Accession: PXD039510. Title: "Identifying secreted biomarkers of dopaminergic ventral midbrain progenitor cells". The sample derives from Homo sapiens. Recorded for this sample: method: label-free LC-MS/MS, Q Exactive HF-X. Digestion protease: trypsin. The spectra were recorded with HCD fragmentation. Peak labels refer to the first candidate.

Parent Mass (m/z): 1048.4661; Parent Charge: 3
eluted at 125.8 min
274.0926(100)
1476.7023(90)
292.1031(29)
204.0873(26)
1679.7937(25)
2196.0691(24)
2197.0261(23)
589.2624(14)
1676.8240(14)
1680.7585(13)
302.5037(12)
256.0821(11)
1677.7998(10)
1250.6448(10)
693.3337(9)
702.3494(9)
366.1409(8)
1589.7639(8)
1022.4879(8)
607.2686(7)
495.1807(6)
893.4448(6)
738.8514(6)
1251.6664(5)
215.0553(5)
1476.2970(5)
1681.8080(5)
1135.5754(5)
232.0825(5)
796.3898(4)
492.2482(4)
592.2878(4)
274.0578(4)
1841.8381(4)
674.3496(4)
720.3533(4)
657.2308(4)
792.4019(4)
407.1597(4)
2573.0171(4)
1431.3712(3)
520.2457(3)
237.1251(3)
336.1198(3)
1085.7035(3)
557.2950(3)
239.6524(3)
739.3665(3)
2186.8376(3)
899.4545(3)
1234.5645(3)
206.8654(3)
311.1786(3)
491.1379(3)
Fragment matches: 592.2878 y5; 693.3337 y6; 792.4019 y7; 893.4448 y8; 1022.4879 y9; 1135.5754 y10; 1476.7023 y13; 738.8514 y13++; 1589.7639 y14; 1676.8240 y15; 407.1597 b4; 520.2457 b5; 607.2686 b6; 720.3533 b7; 589.2624 b6-H2O; 702.3494 b7-H2O; 492.2482 a5; 204.0873 ox HexNAc; 274.0926 ox NeuAc-H2O; 292.1031 ox NeuAc; 366.1409 ox HexHexNAc; 657.2308 ox HexHexNAcNeuAc; 2196.0691 Y0; 336.1198 internal YDG
Peptide candidates:
1) AYDGLSLPEDIETVTASQMR plus O-linked sugar of composition HexNAc1Hex1NeuAc2 (+947.323 Da), site not determined	fairly high